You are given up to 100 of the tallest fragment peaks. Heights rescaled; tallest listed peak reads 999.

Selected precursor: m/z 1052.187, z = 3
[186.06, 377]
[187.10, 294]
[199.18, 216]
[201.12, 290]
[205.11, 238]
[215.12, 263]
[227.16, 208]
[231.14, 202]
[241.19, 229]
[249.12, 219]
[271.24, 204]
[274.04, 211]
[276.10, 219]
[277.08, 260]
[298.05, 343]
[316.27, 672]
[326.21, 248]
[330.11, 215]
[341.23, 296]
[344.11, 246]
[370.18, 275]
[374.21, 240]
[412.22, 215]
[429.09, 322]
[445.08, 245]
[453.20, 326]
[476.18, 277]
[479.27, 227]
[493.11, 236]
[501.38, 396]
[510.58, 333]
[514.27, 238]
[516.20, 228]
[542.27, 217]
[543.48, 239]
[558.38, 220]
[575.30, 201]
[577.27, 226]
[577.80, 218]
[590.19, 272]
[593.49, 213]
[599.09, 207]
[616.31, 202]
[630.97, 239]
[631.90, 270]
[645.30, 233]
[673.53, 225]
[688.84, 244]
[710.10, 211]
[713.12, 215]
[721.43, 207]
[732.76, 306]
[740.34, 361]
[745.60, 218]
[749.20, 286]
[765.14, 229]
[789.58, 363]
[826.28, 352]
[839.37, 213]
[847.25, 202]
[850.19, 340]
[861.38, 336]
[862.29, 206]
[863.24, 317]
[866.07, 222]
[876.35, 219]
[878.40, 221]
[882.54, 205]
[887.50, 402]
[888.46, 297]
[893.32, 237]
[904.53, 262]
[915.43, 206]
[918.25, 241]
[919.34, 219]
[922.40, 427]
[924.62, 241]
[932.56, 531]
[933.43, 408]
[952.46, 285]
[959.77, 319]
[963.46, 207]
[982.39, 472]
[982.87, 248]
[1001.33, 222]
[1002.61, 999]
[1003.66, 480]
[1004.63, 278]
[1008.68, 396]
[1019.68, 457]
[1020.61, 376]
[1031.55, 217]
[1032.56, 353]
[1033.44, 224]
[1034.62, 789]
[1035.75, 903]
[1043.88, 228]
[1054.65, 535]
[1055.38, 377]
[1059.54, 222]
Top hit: RTLSSSTQ(deam)ASIEIDSLYEGIDFYTSITR
Reliability: 25%
Other contenders: RTLSSSTQASIEIDSLYEGIDFYTSITR selected as M+1 25%; R(cit)TLSSSTQASIEIDSLYEGIDFYTSITR 15%
Observed mass: 3153.539 Da
Ion assignments (first sequence):
| m/z | ion |
|---|---|
| 186.06 | b3²⁺ |
| 241.19 | b2-NH3 |
| 276.10 | y2 |
| 476.18 | y4 |
| 577.27 | y5 |
| 631.90 | b12²⁺ |
| 740.34 | y6 |
| 789.58 | b15²⁺ |
| 887.50 | y7 |
| 1002.61 | y8 |
| 1003.66 | y8 13C |

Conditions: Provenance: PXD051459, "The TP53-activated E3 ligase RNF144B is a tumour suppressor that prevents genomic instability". The biological material was derived from Mus musculus. Sample conditions: material: oncogene-expressing (E1A, HRas G12V) mouse embryonic fibroblasts; genotype: control shRNA (Renilla); medium: DMEM with 10% FBS. Proteolysis: trypsin. Fragment spectra were generated by HCD and measured on Orbitrap Eclipse. MS2 resolution: low (0.5 m/z tolerance).